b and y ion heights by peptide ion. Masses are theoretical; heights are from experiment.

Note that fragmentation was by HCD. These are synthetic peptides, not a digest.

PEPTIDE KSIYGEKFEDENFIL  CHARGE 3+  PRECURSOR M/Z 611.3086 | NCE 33
132.10 100% = y1
216.13 9% = b2
245.19 26% = y2
329.22 20% = b3
477.26 2% = b8^2+
492.28 25% = b4
541.78 10% = b9^2+
549.30 5% = b5
599.29 24% = b10^2+
642.31 1% = y10^2+
663.81 19% = b11^2+
678.35 23% = b6
720.84 68% = b12^2+
794.37 25% = b13^2+
806.44 7% = b7
850.91 2% = b14^2+
953.51 5% = b8
1082.55 6% = b9
1197.58 4% = b10
1326.62 2% = b11

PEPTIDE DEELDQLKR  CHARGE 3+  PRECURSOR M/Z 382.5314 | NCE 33
152.11 2% = y2^2+
175.12 100% = y1
208.65 4% = y3^2+
245.08 32% = b2
272.68 18% = y4^2+
303.21 52% = y2
330.20 68% = y5^2+
374.12 2% = b3
386.74 45% = y6^2+
416.30 57% = y3
451.26 7% = y7^2+
544.36 58% = y4
659.38 97% = y5
772.47 11% = y6

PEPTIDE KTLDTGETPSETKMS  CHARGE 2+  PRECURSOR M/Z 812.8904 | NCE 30
230.15 69% = b2
237.09 15% = y2
343.23 10% = b3
365.19 34% = y3
458.26 39% = b4
466.23 29% = y4
515.76 1% = b10^2+
559.31 12% = b5
580.28 3% = b11^2+
595.28 5% = y5
616.33 4% = b6
630.80 8% = b12^2+
682.31 4% = y6
694.85 15% = b13^2+
698.32 1% = y13^2+
745.37 28% = b7
748.84 1% = y14^2+
760.37 100% = b14^2+
779.36 45% = y7
846.42 59% = b8
880.41 17% = y8
943.47 3% = b9
1009.45 3% = y9
1030.51 9% = b10
1066.47 13% = y10
1159.55 35% = b11
1167.52 19% = y11
1260.60 34% = b12
1282.55 8% = y12
1388.69 2% = b13
1395.63 2% = y13

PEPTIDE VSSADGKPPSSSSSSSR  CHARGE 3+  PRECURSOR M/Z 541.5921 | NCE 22
175.12 2% = y1
187.11 27% = b2
274.14 2% = b3
305.64 3% = y6^2+
345.18 3% = b4
436.22 3% = y4
460.20 5% = b5
489.73 10% = y10^2+
582.29 20% = y12^2+
639.80 36% = y13^2+
675.32 28% = y14^2+
718.83 100% = y15^2+
762.35 46% = y16^2+
978.45 6% = y10

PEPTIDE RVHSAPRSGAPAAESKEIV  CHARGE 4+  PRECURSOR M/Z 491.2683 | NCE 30
118.09 8% = y1
197.12 1% = b3^2+
231.17 2% = y2
240.64 2% = b4^2+
256.18 1% = b2
276.16 1% = b5^2+
340.52 5% = b10^3+
360.21 1% = y3
372.87 2% = b11^3+
388.21 1% = y7^2+
393.24 2% = b3
396.55 3% = b12^3+
402.73 1% = b7^2+
420.23 1% = b13^3+
463.24 1% = b14^3+
472.26 1% = y9^2+
474.76 1% = b9^2+
480.27 1% = b4
488.31 2% = y4
492.26 5% = b15^3+
510.28 100% = b10^2+
534.95 1% = b16^3+
558.80 1% = b11^2+
569.63 1% = y17^3+
575.34 10% = y5
577.97 20% = b17^3+
594.32 57% = b12^2+
615.66 8% = b18^3+
629.84 24% = b13^2+
694.36 12% = b14^2+
704.38 6% = y6
706.38 3% = y14^2+
737.88 7% = b15^2+
741.90 1% = y15^2+
775.42 5% = y7
801.93 3% = b16^2+
846.46 2% = y8
866.45 1% = b17^2+

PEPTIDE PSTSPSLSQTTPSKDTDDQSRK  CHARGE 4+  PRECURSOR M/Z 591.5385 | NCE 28
147.11 3% = y1
185.09 15% = b2
259.66 4% = y4^2+
286.14 4% = b3
317.17 10% = y5^2+
373.17 14% = b4
390.25 2% = y3
425.21 7% = y7^2+
426.21 14% = y11^3+
459.89 5% = y12^3+
470.22 2% = b5
493.57 5% = y13^3+
518.30 4% = y4
536.26 7% = y14^3+
546.77 2% = y9^2+
557.26 22% = b6
565.27 24% = y15^3+
590.28 4% = y10^2+
602.97 2% = y16^3+
633.33 4% = y5
638.81 100% = y11^2+
664.33 53% = y18^3+
670.34 17% = b7
689.33 43% = y12^2+
693.34 13% = y19^3+
727.02 5% = y20^3+
739.86 58% = y13^2+
748.36 3% = y6
757.37 5% = b8
803.89 21% = y14^2+
847.40 25% = y15^2+
849.41 3% = y7
885.43 5% = b9
903.95 3% = y16^2+
947.46 3% = y17^2+
964.43 3% = y8
995.99 6% = y18^2+
1039.50 3% = y19^2+

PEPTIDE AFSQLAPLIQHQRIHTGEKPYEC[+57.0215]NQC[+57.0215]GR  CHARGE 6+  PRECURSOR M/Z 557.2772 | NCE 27
175.12 10% = y1
196.59 3% = y3^2+
219.11 67% = b2
232.14 47% = y2
260.62 5% = y4^2+
306.14 13% = b3
392.17 90% = y3
397.66 3% = y6^2+
434.20 59% = b4
520.23 16% = y4
547.29 100% = b5
592.23 9% = y9^2+
618.32 12% = b6
634.27 5% = y5
668.98 3% = y16^3+
711.66 7% = y17^3+
715.38 2% = b7
757.35 12% = y18^3+
799.84 4% = y13^2+
800.03 11% = y19^3+
837.73 15% = y20^3+
875.42 6% = y21^3+
907.77 6% = y22^3+
923.35 4% = y7
1183.46 3% = y9

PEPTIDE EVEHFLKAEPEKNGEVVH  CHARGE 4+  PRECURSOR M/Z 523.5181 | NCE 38
156.08 100% = y1
229.12 3% = b2
255.15 16% = y2
354.21 5% = y3
391.71 2% = y7^2+
483.26 3% = y4
495.22 3% = b4
504.76 11% = y9^2+
540.28 8% = y5
578.64 2% = y15^3+
642.29 3% = b5
654.32 6% = y6
655.32 3% = b11^2+
668.85 2% = y12^2+
755.37 3% = b6
782.42 3% = y7
911.46 1% = y8
1008.51 3% = y9

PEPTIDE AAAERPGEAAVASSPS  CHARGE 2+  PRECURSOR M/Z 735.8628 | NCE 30
106.05 1% = y1
143.08 1% = b2
203.10 100% = y2
214.12 1% = b3
290.13 18% = y3
343.16 1% = b4
377.17 2% = y4
391.69 1% = b8^2+
427.21 6% = b9^2+
448.20 3% = y5
462.73 18% = b10^2+
499.26 5% = b5
512.26 18% = b11^2+
547.27 1% = y6
547.78 8% = b12^2+
591.30 3% = b13^2+
596.32 1% = b6
634.82 1% = b14^2+
683.34 1% = b15^2+
782.38 4% = b8
853.42 4% = b9
924.45 21% = b10
972.46 1% = y11
1023.52 16% = b11
1094.56 15% = b12
1181.59 12% = b13
1268.62 40% = b14

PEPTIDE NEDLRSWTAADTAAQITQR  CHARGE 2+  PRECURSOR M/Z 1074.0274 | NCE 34
175.12 17% = y1
244.09 5% = b2
303.18 4% = y2
359.12 7% = b3
404.23 5% = y3
472.20 2% = b4
517.31 2% = y4
628.30 6% = b5
645.37 2% = y5
680.81 3% = b12^2+
716.40 4% = y6
787.44 5% = y7
838.43 4% = y15^2+
888.49 35% = y8
894.97 100% = y16^2+
952.48 10% = y17^2+
1003.52 6% = y9
1144.54 3% = b10
1145.59 11% = y11
1246.64 10% = y12
1259.57 21% = b11
1432.72 5% = y13
1502.69 6% = b14
1519.75 11% = y14
1630.75 4% = b15

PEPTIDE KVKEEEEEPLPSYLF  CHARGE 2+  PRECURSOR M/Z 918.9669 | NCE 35
166.09 62% = y1
228.17 43% = b2
279.17 95% = y2
356.27 29% = b3
485.31 15% = b4
501.24 24% = b8^2+
549.77 100% = b9^2+
606.31 25% = b10^2+
614.35 33% = b5
626.32 42% = y5
698.35 11% = b12^2+
743.39 52% = b6
836.43 11% = b14^2+
872.44 68% = b7

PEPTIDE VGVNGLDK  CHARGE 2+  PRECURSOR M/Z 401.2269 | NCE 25
147.11 9% = y1
157.10 56% = b2
256.17 11% = b3
262.14 16% = y2
323.18 3% = y6^2+
351.69 1% = y7^2+
370.21 1% = b4
375.22 4% = y3
432.25 35% = y4
546.29 29% = y5
645.36 24% = y6
655.34 1% = b7
702.38 100% = y7